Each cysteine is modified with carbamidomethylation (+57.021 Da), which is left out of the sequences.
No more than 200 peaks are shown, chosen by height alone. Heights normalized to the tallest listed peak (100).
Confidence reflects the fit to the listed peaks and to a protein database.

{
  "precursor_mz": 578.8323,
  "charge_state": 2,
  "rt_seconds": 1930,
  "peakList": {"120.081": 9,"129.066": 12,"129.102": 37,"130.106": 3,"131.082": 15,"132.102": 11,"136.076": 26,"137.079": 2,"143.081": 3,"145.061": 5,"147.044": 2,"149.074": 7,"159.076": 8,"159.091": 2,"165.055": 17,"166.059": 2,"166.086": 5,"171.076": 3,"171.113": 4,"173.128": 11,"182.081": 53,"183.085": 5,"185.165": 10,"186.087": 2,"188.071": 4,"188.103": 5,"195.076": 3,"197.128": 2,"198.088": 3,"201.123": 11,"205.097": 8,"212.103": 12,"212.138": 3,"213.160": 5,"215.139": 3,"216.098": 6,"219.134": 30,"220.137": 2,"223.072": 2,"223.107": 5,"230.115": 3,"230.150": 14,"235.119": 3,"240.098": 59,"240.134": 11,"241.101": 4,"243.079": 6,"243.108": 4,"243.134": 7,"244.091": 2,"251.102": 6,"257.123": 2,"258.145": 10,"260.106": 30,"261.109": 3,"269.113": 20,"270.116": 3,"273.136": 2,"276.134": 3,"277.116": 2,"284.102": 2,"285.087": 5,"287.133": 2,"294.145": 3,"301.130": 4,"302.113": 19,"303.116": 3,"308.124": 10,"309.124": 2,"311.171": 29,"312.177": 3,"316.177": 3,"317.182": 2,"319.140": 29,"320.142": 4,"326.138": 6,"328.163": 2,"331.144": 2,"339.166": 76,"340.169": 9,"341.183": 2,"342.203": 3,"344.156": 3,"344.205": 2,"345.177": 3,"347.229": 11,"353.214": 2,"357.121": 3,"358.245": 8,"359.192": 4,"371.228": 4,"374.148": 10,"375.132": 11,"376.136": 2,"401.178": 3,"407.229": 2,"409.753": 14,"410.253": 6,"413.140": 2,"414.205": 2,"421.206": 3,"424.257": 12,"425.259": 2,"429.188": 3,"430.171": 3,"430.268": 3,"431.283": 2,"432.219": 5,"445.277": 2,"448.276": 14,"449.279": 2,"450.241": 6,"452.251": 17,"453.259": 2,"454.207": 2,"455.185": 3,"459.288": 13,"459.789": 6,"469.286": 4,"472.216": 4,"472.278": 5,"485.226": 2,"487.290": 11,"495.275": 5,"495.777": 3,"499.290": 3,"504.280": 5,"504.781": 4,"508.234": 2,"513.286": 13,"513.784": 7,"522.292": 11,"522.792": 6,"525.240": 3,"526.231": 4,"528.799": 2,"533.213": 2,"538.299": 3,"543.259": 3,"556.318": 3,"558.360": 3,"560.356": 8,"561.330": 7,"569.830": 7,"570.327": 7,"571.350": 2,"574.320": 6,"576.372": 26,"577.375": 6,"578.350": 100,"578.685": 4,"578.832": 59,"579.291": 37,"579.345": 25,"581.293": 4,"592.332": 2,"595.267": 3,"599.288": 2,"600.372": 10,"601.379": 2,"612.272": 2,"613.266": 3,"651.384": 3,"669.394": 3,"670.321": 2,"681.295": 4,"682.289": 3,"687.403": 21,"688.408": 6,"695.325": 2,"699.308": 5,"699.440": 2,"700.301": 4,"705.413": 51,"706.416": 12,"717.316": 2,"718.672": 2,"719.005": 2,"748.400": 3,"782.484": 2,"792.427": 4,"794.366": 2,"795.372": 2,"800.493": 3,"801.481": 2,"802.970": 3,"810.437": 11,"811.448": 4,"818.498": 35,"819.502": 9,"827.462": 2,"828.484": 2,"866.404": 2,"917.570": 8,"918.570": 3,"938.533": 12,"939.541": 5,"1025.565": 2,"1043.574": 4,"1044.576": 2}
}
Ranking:
  (-17.03)-QQVIEKTKSL 0.99
Formula: C51H89N13O17; Error: +0.1 ppm; Share of listed intensity explained: 48%; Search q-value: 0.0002; Protein match: Eukaryotic translation initiation factor 3 subunit E (EIF3E, P60228); Position in protein: 402-411; Organism: Homo sapiens; Precursor neutral mass: 1155.650 Da; Residues whose order the peaks leave open: Q1-Q2
Peak labels: 132.102: y1, 185.165: int(VI-28), 201.123: y2-18, 212.103: a2, 212.138: int(KT-18), 213.160: int(VI), 215.139: int(IE-28), 219.134: y2, 220.137: y2 iso1, 223.072: b2-17, 230.150: int(KT), 240.098: b2, 240.134: int(EK-18), 241.101: b2 iso1, 243.134: int(IE), 258.145: int(EK), 311.171: a3, 312.177: a3 iso1, 317.182: int(TKS), 339.166: b3, 340.169: b3 iso1, 341.183: int(EKT-18), 342.203: int(VIE), 344.205: y6-18^2+, 347.229: y3, 353.214: y6^2+, 358.245: int(KTK), 359.192: int(EKT), 371.228: int(IEK), 409.753: y7^2+, 410.253: y7^2+ iso1, 424.257: a4, 425.259: a4 iso1, 430.268: y4-18, 445.277: int(KTKS), 448.276: y4, 449.279: y4 iso1, 452.251: b4, 459.288: y8^2+, 459.789: y8^2+ iso1, 472.278: int(IEKT), 487.290: int(EKTK), 504.280: b9-18^2+, 504.781: b9-18^2+ iso1, 513.286: b9^2+, 513.784: b9^2+ iso1, 558.360: y5-18, 569.830: p-18^2+, 570.327: p-18^2+ iso1, 576.372: y5, 577.375: y5 iso1, 578.832: p^2+, 581.293: b5, 687.403: y6-18, 688.408: y6-18 iso1, 705.413: y6, 706.416: y6 iso1, 792.427: b7-18, 800.493: y7-18, 810.437: b7, 818.498: y7, 819.502: y7 iso1, 917.570: y8, 918.570: y8 iso1, 938.533: b8, 939.541: b8 iso1, 1025.565: b9

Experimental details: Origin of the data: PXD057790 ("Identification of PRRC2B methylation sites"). Sample species: Homo sapiens. Proteins were proteolysed with chymotrypsin. Fragment spectra were generated by HCD and measured on Q Exactive.